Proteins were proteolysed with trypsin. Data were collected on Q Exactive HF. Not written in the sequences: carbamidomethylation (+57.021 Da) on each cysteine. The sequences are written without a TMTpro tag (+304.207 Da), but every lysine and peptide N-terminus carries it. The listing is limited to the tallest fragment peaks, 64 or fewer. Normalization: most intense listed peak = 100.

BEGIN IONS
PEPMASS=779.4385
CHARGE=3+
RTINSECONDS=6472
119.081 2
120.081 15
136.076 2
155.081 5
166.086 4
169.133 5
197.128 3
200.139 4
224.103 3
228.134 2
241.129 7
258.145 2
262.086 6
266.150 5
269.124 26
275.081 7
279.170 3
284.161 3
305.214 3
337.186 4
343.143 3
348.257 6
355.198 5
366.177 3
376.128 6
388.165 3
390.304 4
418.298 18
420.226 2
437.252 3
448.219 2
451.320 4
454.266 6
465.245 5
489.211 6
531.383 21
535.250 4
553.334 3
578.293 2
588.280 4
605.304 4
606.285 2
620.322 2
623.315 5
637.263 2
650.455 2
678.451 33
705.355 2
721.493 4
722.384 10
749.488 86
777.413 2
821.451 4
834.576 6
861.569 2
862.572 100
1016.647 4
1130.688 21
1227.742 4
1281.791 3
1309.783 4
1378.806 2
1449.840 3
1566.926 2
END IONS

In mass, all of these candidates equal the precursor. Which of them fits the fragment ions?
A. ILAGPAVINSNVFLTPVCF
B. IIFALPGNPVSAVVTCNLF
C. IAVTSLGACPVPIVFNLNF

It's B: IIFALPGNPVSAVVTCNLF.

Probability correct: 0.99
Annotation:
120.081: immonium F
155.081: int(PG)
166.086: y1
169.133: int(PV-CO)
197.128: int(PV)
200.139: int(NL-CO)
228.134: int(NL)
258.145: int(VSA)
262.086: int(TC)
266.150: int(PVS-H2O)
269.124: int(PGN)
275.081: int(CN)
279.170: y2
284.161: int(PVS)
305.214: cleaved tag
355.198: int(PVSA)
366.177: int(PGNP)
376.128: int(TCN)
388.165: int(CNL)
390.304: a1
418.298: b1
454.266: int(PVSAV)
465.245: int(PGNPV)
489.211: int(TCNL)
531.383: b2
553.334: int(PVSAVV)
637.263: y5-NH3
650.455: a3
678.451: b3
721.493: a4
749.488: b4
834.576: a5
862.572: b5
1016.647: b7
1130.688: b8
1227.742: b9
1309.783: b10-NH3
1566.926: b13-NH3